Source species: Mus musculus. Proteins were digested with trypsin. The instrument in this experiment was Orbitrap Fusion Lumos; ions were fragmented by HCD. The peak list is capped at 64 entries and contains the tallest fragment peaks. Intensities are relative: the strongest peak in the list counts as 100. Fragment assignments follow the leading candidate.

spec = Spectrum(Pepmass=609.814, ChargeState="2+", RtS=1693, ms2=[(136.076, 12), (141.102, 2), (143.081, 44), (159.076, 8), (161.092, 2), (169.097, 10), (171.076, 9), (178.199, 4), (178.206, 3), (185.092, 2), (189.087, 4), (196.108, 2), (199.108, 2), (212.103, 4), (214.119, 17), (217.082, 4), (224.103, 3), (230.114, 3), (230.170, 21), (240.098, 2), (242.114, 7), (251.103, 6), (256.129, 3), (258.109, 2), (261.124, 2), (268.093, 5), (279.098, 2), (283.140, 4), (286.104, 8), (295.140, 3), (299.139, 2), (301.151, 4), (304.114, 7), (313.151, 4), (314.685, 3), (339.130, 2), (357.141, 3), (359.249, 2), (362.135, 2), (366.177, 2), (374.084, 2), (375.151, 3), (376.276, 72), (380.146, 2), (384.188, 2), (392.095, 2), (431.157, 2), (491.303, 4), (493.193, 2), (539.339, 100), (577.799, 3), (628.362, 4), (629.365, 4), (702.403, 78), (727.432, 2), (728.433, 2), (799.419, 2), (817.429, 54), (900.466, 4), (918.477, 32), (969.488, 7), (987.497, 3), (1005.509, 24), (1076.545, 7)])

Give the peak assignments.
376.276: y_1 +K(tmt)
539.339: y_2 +Y
702.403: y_3 +Y
817.429: y_4 +D
918.477: y_5 +T
1005.509: y_6 +S
1076.545: y_7 +A
143.081: b_2 +AA
214.119: b_3 +A
301.151: b_4 +S
359.249: y_1-NH3
799.419: y_4-H2O
900.466: y_5-H2O
987.497: y_6-H2O
196.108: b_3-H2O
283.140: b_4-H2O
384.188: b_5-H2O
159.076: internal AS
161.092: internal ST-CO
171.076: internal ST-H2O
189.087: internal ST
212.103: internal AAS-H2O
217.082: internal TD
230.114: internal AAS
251.103: internal DY-CO
279.098: internal DY
286.104: internal STD-H2O
304.114: internal STD
362.135: internal TDY-H2O
375.151: internal ASTD
380.146: internal TDY
136.076: Imm-Y
230.170: cleaved tag

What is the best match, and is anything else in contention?
AAASTDYYK(tmt)
Posterior probability: 0.99

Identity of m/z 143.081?
The signal at m/z 143.081 is annotated b_2: the first 2 residues (AA), charge 1+.